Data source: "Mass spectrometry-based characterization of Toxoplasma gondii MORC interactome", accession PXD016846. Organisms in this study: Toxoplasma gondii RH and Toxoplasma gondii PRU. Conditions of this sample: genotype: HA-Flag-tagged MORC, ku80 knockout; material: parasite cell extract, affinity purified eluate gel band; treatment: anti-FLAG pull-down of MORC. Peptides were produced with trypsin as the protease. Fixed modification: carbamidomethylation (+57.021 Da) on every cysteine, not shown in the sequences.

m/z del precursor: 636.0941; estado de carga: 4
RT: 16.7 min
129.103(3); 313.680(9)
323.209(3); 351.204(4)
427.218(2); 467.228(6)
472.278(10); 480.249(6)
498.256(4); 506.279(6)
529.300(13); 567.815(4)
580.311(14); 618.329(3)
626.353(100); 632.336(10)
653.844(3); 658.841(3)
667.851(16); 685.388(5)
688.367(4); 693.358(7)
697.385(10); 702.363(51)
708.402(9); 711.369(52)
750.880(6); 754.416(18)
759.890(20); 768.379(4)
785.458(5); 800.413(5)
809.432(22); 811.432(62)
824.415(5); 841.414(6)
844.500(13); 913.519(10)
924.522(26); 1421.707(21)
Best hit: LSEHLKPSLEEASPVLGGAPGPVEK (0.99)
Molecular formula: C113H185N29O37; Precursor mass error: -0.5 ppm; Matched intensity: 86%; Bonds covered: 15 of 24; Measured neutral mass: 2540.347 Da
Labelled peaks: 129.103 [y1-H2O], 313.680 [y6 2+], 351.204 [PGPV internal], 427.218 [PSLE internal], 467.228 [b4], 472.278 [y4], 480.249 [PGPVE internal], 529.300 [y5], 567.815 [b10 2+], 580.311 [b5], 626.353 [y6], 632.336 [b11 2+], 658.841 [b12-H2O 2+], 667.851 [b12 2+], 697.385 [y7], 702.363 [b13-H2O 2+], 708.402 [b6], 711.369 [b13 2+], 750.880 [b14-H2O 2+], 754.416 [y8], 759.890 [b14 2+], 800.413 [b15-H2O 2+], 809.432 [b15 2+], 811.432 [y9], 924.522 [y10], 1421.707 [b13]